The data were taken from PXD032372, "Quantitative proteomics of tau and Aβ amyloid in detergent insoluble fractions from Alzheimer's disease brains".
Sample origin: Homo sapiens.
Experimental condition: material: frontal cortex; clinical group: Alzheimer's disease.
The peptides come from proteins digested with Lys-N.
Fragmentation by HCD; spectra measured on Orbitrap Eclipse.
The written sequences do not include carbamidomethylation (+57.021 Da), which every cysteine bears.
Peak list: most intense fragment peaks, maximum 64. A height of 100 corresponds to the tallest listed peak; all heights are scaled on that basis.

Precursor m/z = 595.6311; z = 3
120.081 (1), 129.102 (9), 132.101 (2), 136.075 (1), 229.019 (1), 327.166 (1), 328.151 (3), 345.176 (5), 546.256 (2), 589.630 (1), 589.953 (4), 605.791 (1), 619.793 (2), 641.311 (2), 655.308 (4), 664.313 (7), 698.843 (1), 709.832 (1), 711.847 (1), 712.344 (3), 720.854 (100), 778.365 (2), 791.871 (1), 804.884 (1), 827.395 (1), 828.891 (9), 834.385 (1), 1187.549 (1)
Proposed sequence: KTDPRYTCQREFAL (probable, 90%)
Share of listed intensity explained: 81%
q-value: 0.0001
Protein match: Citrate synthase, mitochondrial (CS, O75390)
Observed mass: 1783.871 Da
Order not shown by the fragments: P4-R5, Y6-F12
Peak assignments:
* 120.081 = imm(F)
* 132.101 = y1
* 136.075 = imm(Y)
* 327.166 = b3-H2O
* 328.151 = b3-NH3
* 345.176 = b3
* 589.630 = prec-H2O+++
* 589.953 = prec-NH3+++
* 709.832 = b11-NH3++
* 711.847 = y11-H2O++
* 712.344 = y11-NH3++
* 720.854 = y11++
* 778.365 = y12++
* 791.871 = b12++
* 827.395 = b13++
* 828.891 = y13++
* 1187.549 = y9